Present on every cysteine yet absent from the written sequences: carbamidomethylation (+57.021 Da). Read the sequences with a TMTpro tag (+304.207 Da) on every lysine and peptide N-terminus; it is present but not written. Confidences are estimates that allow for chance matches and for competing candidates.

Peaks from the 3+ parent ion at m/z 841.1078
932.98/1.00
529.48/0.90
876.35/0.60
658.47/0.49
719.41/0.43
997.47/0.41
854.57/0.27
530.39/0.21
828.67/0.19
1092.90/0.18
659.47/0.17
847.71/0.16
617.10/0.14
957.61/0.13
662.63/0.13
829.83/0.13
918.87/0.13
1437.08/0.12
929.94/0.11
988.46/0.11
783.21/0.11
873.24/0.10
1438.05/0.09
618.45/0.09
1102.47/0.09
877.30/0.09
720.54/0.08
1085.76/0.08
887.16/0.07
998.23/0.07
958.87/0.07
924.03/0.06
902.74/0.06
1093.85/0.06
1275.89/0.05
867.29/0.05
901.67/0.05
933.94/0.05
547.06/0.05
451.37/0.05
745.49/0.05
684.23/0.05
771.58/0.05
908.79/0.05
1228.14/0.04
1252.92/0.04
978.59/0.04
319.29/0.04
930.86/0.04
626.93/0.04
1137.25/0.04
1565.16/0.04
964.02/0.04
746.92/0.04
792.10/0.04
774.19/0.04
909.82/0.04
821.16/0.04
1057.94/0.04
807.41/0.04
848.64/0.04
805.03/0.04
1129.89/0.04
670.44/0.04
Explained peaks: {"y3": 319.29, "y5": 529.48, "y6": 658.47, "y7": 771.58, "y8": 828.67, "y9": 957.61, "y10": 1085.76, "b4": 618.45, "b8": 1092.90, "b9": 1252.92, "b10++": 662.63, "b11": 1437.08, "b12": 1565.16, "b12++": 783.21, "b13++": 847.71, "b14++": 876.35, "b16++": 997.47, "b18++": 1102.47, "b12-H2O++": 774.19, "b14-H2O++": 867.29, "b16-H2O++": 988.46, "y5 M+1": 530.39, "y6 M+1": 659.47, "y8 M+1": 829.83, "b8 M+1": 1093.85, "b11 M+1": 1438.05}
ID: GGAQTPLYCALQEGIEPLSGR (99%)
Calculated monoisotopic mass: 2520.2967 Da
Mass error: +1.9 ppm
Backbone bonds with an ion: 11 of 20
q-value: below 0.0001
Species: Homo sapiens
Observed mass: 2520.302 Da
Order not shown by the fragments: G1-Q4, T5-Y8, P17-L18, S19-R21

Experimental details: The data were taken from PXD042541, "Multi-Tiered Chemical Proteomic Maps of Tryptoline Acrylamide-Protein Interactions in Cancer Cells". Sample organism: Homo sapiens. Experimental condition: strain: Ramos; material: cells. The proteins were cleaved with trypsin. Which fragmentation method? CID. Fragment masses are of low resolution, good to about 0.5 m/z.